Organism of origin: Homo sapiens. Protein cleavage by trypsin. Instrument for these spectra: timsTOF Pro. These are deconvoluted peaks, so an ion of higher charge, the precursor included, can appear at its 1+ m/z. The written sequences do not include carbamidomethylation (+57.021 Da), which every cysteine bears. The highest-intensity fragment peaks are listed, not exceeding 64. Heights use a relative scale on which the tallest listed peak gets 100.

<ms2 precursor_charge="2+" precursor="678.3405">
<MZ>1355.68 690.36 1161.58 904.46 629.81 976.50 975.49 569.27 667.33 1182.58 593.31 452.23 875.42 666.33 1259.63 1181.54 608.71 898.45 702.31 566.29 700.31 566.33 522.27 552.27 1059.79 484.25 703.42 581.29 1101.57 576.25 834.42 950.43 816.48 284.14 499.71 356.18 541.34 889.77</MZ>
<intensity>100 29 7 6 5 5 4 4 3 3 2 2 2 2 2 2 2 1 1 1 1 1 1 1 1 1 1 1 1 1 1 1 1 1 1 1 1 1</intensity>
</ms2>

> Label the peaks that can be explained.
522.27: y4 | 593.31: y5 +A | 690.36: y6 +P | 904.46: y8 +VD | 975.49: y9 +A | 1161.58: y10 +W | 581.29: y10 2+ | 629.81: y11 2+ +P | 452.23: b4 | 666.33: b6 +VD | 834.42: b8 +PA | 1181.54: b11 +FAE | 1355.68: p | 569.27: int(PWAVD) | 976.50: y9 isotope

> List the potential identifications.
PPWAVDPAFAER, very high, 99%

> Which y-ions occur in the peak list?
y4, y5, y6, y8, y9, y10 and y11.

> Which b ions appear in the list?
b4, b6, b8 and b11.